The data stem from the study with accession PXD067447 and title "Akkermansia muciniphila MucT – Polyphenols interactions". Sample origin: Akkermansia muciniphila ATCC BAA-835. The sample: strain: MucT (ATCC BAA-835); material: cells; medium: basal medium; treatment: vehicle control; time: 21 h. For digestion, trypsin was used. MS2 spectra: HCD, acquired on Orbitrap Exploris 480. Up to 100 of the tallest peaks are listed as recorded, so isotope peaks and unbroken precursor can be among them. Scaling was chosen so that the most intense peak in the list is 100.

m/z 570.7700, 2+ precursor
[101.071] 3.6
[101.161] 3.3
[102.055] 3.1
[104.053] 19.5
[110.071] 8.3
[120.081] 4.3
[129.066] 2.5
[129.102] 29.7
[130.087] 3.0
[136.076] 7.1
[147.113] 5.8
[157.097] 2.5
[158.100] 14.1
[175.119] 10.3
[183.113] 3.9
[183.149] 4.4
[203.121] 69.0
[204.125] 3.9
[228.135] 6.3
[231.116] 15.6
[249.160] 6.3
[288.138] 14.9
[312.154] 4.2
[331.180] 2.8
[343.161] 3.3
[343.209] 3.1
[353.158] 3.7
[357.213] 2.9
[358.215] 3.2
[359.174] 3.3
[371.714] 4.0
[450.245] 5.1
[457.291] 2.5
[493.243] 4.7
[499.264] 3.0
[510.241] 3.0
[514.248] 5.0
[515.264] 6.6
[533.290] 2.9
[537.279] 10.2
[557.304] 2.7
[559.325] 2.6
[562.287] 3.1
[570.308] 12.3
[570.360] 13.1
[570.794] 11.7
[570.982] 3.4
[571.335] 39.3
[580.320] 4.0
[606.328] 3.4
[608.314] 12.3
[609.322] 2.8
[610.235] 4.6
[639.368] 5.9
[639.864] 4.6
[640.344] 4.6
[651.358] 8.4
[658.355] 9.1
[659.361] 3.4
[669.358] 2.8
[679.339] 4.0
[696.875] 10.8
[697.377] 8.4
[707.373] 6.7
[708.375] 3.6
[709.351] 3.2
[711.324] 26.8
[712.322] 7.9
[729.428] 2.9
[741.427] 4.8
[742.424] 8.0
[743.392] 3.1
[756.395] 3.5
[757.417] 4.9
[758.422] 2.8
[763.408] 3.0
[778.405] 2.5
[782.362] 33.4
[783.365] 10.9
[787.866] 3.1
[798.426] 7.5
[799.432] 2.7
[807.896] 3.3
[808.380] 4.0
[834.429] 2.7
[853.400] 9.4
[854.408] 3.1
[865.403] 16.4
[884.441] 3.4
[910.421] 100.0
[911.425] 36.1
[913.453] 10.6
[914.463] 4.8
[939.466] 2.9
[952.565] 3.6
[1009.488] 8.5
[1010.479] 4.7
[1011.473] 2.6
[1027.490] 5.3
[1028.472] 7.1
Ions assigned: [(910.421, "y10"), (203.121, "a2"), (911.425, "y10 isotope"), (782.362, "y8"), (129.102, "int VG-CO"), (711.324, "y7"), (104.053, "imm. M"), (231.116, "b2"), (288.138, "b3"), (608.314, "y6"), (783.365, "y8 isotope"), (175.119, "y1"), (537.279, "y5"), (853.400, "y9"), (1009.488, "y11"), (712.322, "y7 isotope"), (228.135, "int VGA"), (450.245, "y4"), (120.081, "imm. F"), (204.125, "a2 isotope"), (101.071, "int GA-CO"), (359.174, "b4"), (854.408, "y9 isotope"), (609.322, "y6 isotope"), (331.180, "a4"), (129.066, "int GA"), (157.097, "int VG")]
Best match: MVGAACASGAFR
Confidence: very high, 99%
Also possible: -
Mods: none | Chemical formula: C47H77N15O14S2 | Calculated mass: 1139.5216 Da | Intensity explained: 53% | Cleavages seen: 9 of 11 | From protein: Phosphate acyltransferase (plsX, B2UMF9) | Precursor neutral mass: 1139.525 Da | Order not fixed by the main ion series: G9-F11
Likely interfering peptide: SLRAETVSSATLTNMK (3+, m/z 570.30): y1 147.113, y4 493.243, b5 557.304, y5 606.328, b6 658.355, y6 707.373, b7 757.417